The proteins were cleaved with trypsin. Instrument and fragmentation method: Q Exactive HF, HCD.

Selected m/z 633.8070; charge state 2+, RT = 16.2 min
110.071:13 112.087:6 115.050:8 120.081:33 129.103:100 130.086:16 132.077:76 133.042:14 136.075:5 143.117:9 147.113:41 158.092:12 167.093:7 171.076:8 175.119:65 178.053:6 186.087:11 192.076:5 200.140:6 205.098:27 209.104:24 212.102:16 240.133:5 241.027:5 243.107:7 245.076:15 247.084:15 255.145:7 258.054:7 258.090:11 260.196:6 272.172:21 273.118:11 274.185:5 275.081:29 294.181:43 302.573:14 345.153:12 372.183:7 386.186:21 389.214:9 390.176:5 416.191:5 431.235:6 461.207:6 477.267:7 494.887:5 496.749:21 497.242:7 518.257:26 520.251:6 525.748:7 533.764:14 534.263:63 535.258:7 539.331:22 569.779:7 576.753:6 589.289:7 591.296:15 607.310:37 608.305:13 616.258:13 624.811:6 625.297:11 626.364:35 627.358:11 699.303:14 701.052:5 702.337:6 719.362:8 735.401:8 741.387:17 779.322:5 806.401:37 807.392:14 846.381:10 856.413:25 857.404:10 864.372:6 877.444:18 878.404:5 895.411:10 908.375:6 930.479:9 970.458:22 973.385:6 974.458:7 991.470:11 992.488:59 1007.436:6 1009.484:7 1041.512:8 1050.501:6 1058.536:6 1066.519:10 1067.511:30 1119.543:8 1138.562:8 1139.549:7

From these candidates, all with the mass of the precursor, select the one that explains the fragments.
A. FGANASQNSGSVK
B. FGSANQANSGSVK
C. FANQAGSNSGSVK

A, i.e. FGANASQNSGSVK. Matched ions (b and y): 10 for A, 4 for B and 5 for C.

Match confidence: 0.99
Labelled peaks: [(147.113, "y1"), (477.267, "y5"), (719.362, "y7"), (806.401, "y8"), (877.444, "y9"), (991.470, "y10"), (1119.543, "y12"), (205.098, "b2"), (390.176, "b4"), (461.207, "b5"), (129.103, "y1-H2O"), (130.086, "y1-NH3"), (702.337, "y7-NH3"), (974.458, "y10-NH3"), (624.811, "parent-H2O 2+"), (625.297, "parent-NH3 2+"), (120.081, "imm F")]
Likely also present: NC[+57.0215]PC[+57.0215]KPTDFK (2+, m/z 633.78): b2 275.081, y2 294.181, y5 607.310, y6 735.401, b8 973.385, y8 992.488